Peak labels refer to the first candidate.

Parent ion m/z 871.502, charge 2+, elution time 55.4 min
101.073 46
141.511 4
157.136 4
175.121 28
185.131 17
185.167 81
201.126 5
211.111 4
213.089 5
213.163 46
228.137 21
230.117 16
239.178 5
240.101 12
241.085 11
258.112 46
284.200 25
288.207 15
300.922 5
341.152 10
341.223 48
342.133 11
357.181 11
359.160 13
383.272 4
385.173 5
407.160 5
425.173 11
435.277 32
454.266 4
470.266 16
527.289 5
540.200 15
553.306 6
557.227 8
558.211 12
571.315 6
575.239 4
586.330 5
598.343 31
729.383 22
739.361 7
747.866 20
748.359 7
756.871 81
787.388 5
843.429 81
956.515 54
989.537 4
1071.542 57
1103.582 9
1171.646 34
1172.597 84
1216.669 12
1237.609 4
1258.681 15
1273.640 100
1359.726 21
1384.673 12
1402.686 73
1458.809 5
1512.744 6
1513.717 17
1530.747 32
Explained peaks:
175.121	y1
1171.646	y11
586.330	y11^2+
1258.681	y12
1359.726	y13
1458.809	y14
185.131	b2
284.200	b3
383.272	b4
729.383	y6-17
956.515	y9-17
157.136	a2
Leading candidate: IAVVTSPTGAVIEDITR (90%)
PTMs: none
Chemical formula: C76H132N20O26
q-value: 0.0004
Protein match: Exodeoxyribonuclease 7 large subunit (xseA, A0A9Q3XSM0)
Residues: 142-158
Neutral mass: 1740.989 Da
Probably co-isolated: IVQETTDINMYFIR (2+), giving b2 213.163, y2 288.207, b3 341.223, y3 435.277, b4 470.266, b5 571.315, y4 598.343, y6 843.429, y8 1071.542, y9 1172.597, y10 1273.640, y11 1402.686, y12 1530.747

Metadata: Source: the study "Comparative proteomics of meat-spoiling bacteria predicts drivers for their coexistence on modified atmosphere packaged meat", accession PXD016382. The peptides come from proteins digested with trypsin. Tandem mass spectra were obtained on Q Exactive HF-X by means of HCD fragmentation.